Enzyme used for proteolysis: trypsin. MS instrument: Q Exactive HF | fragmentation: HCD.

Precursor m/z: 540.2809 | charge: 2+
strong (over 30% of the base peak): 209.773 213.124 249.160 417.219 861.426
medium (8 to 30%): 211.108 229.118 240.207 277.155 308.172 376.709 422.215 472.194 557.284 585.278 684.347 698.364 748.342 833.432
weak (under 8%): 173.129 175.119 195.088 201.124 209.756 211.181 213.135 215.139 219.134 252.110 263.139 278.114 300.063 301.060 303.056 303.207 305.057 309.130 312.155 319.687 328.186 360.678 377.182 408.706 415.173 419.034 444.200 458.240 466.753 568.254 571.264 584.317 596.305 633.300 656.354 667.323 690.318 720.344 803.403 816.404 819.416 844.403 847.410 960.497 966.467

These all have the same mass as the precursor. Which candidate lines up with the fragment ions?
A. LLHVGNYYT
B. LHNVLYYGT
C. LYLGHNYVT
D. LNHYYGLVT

(C)
Ion matches (b and y): 2 for A, 2 for B, 10 for C and 5 for D.

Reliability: 99%
Peak identities:
y2 +VT: 219.134
y5 +HNY: 633.300
y6 +G: 690.318
y7 +L: 803.403
y8 +Y: 966.467
b2 +LY: 277.155
b5 +LGH: 584.317
b6 +N: 698.364
b7 +Y: 861.426
b8 +V: 960.497
y2-H2O: 201.124
b7-NH3: 844.403
b7-H2O++: 422.215
a2: 249.160
a7: 833.432
int. LGH: 308.172
int. GHN: 309.130
int. NYV: 377.182
int. HNY: 415.173
int. GHNY: 472.194